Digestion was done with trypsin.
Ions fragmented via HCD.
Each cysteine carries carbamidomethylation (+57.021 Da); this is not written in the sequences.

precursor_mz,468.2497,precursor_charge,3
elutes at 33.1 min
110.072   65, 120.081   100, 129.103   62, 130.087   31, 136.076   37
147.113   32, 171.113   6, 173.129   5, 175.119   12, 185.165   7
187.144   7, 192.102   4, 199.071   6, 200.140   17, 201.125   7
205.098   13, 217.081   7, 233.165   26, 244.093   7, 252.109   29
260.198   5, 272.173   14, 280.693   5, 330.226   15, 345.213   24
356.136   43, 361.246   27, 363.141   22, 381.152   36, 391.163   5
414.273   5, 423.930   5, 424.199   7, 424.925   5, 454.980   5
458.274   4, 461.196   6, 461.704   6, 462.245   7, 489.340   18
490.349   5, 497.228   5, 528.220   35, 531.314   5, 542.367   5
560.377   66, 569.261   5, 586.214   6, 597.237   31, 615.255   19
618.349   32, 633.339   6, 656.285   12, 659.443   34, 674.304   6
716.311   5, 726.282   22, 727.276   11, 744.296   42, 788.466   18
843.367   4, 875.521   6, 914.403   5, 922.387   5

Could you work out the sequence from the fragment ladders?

The 3+ precursor at m/z 468.2497 corresponds to a neutral mass of 1401.727 Da.

y ions, from the C-terminus, starting at water plus a proton (19.018):
y1 147.113: +128.095 = K
y2 260.198: +113.085 = L/I
y3 361.246: +101.048 = T
y4 489.340: +128.094 = K
y5 560.377: +71.037 = A
y6 659.443: +99.066 = V
y8 875.521: +216.078 = perhaps D + T, or E + S (order unknown)
From: last y ion; to: whole peptide (MH+); difference: 527.21 = a gap, not read here

b series, N-terminal end first, starting from the mass of a proton (1.007):
b2 252.109: +251.102 = perhaps H + N (order unknown)
b3 381.152: +129.043 = E
b4 528.220: +147.068 = F
b5 615.255: +87.035 = S
b6 744.296: +129.041 = E
b7 843.367: +99.071 = V
b8 914.403: +71.036 = A

Together the steps give <gap 251.102>EFSEVAKTLK, with each open stretch written as its mass. Read L as L or I.

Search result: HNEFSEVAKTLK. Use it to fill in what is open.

251.102 = HN (calculated 251.102)
Calculated mass 1401.725 Da; observed 1401.727 Da.

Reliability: near certain, 99%
Peaks accounted for:
120.08	imm F
560.38	y5
110.07	imm H
129.10	y1-H2O
744.30	b6
381.15	b3
528.22	b4
659.44	y6
147.11	y1
130.09	y1-NH3
597.24	b5-H2O
252.11	b2
361.25	y3
726.28	b6-H2O
363.14	b3-H2O
615.26	b5
489.34	y4
200.14	int AK
330.23	y6(2+)
727.28	b6-NH3
244.09	int NE
217.08	int SE
462.25	p-H2O(3+)
199.07	int SE-H2O
171.11	int VA
633.34	y11(2+)
875.52	y8
914.40	b8
391.16	int NEF
414.27	int AKTL
542.37	y5-H2O
280.69	y5(2+)
260.20	y2
843.37	b7